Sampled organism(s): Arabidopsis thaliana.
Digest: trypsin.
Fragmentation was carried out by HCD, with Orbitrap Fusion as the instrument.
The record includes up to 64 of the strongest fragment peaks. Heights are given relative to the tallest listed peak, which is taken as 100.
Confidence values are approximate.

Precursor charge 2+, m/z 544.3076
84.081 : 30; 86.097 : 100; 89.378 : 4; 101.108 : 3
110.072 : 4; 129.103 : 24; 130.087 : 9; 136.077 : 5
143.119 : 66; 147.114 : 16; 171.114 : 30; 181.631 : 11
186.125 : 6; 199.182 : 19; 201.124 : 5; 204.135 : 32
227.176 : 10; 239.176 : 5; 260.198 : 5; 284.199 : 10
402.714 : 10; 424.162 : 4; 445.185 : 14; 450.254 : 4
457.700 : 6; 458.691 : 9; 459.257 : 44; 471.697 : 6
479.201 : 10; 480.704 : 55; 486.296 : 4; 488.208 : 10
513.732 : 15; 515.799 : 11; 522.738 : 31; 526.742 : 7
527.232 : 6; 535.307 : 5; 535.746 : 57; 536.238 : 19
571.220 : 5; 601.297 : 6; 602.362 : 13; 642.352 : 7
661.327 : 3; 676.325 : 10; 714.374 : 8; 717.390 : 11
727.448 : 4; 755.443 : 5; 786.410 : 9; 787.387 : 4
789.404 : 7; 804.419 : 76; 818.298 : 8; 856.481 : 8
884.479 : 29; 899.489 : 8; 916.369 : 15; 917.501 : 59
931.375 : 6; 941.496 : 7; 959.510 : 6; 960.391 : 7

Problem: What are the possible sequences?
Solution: GLLSDRLEGK, 99%

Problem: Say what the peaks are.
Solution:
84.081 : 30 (immonium K-NH3); 86.097 : 100 (immonium L/I); 89.378 : 4 (unassigned); 101.108 : 3 (immonium K)
110.072 : 4 (unassigned); 129.103 : 24 (y1-H2O); 130.087 : 9 (y1-NH3); 136.077 : 5 (unassigned)
143.119 : 66 (a2); 147.114 : 16 (y1); 171.114 : 30 (b2); 181.631 : 11 (unassigned)
186.125 : 6 (y2-H2O); 199.182 : 19 (internal-LL-CO); 201.124 : 5 (internal-LS); 204.135 : 32 (y2)
227.176 : 10 (internal-LL); 239.176 : 5 (unassigned); 260.198 : 5 (unassigned); 284.199 : 10 (b3)
402.714 : 10 (y7 2+); 424.162 : 4 (unassigned); 445.185 : 14 (unassigned); 450.254 : 4 (y8-H2O 2+)
457.700 : 6 (unassigned); 458.691 : 9 (unassigned); 459.257 : 44 (y8 2+); 471.697 : 6 (unassigned)
479.201 : 10 (unassigned); 480.704 : 55 (unassigned); 486.296 : 4 (unassigned); 488.208 : 10 (unassigned)
513.732 : 15 (unassigned); 515.799 : 11 (y9 2+); 522.738 : 31 (unassigned); 526.742 : 7 (unassigned)
527.232 : 6 (unassigned); 535.307 : 5 (p-H2O 2+); 535.746 : 57 (unassigned); 536.238 : 19 (unassigned)
571.220 : 5 (unassigned); 601.297 : 6 (unassigned); 602.362 : 13 (y5); 642.352 : 7 (b6)
661.327 : 3 (unassigned); 676.325 : 10 (unassigned); 714.374 : 8 (unassigned); 717.390 : 11 (y6)
727.448 : 4 (a7); 755.443 : 5 (b7); 786.410 : 9 (y7-H2O); 787.387 : 4 (y7-NH3)
789.404 : 7 (unassigned); 804.419 : 76 (y7); 818.298 : 8 (unassigned); 856.481 : 8 (unassigned)
884.479 : 29 (b8); 899.489 : 8 (y8-H2O); 916.369 : 15 (unassigned); 917.501 : 59 (y8)
931.375 : 6 (unassigned); 941.496 : 7 (b9); 959.510 : 6 (unassigned); 960.391 : 7 (unassigned)

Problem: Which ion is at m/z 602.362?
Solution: m/z 602.362 = y5; the last 5 residues (RLEGK), charge 1+.

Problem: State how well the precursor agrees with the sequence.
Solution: m/z (calc) = 544.3089; error = -2.5 ppm.

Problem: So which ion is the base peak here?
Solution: Ion immonium L/I is the peak at m/z 86.097: the immonium ion of leucine or isoleucine.

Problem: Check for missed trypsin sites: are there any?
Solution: Missed after R6; count 1.